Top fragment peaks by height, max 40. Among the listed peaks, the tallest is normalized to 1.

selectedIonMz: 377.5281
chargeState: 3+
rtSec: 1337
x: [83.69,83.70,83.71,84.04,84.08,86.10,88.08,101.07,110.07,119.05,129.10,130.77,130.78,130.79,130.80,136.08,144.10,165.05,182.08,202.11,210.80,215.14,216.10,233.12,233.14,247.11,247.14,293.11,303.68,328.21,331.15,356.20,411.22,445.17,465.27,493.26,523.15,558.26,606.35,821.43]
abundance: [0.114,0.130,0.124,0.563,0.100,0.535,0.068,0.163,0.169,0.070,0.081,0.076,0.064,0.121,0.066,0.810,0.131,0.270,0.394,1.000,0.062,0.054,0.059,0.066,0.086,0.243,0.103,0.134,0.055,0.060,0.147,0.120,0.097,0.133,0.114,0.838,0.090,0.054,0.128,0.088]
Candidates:
1) RQAHLTNQY: very high, 99%
Monoisotopic mass: 1129.5629 Da; Matched intensity: 58%; Source protein: Polyadenylate-binding protein 1 (PABPC1, P11940); Location: 374-382; Organism: Homo sapiens
What each peak is: 84.04 = imm(Q-NH3) | 86.10 = imm(L/I) | 101.07 = imm(Q) | 110.07 = imm(H) | 136.08 = imm(Y) | 182.08 = y1 | 215.14 = internal-LT | 216.10 = internal-TN | 247.14 = b4²⁺ | 293.11 = y2-NH3 | 303.68 = b5²⁺ | 328.21 = a3 | 356.20 = b3 | 411.22 = b7²⁺ | 465.27 = a4 | 493.26 = b4 | 606.35 = b5 | 821.43 = b7

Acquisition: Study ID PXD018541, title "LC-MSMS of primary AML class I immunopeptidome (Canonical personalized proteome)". The sample material stems from Homo sapiens. Conditions of this sample: material: leukemic blasts; clinical group: acute myeloid leukemia; extract: MHC class I peptides. The spectra come from peptides that were not subjected to protease digestion. The experiment used Q Exactive HF as its mass spectrometer.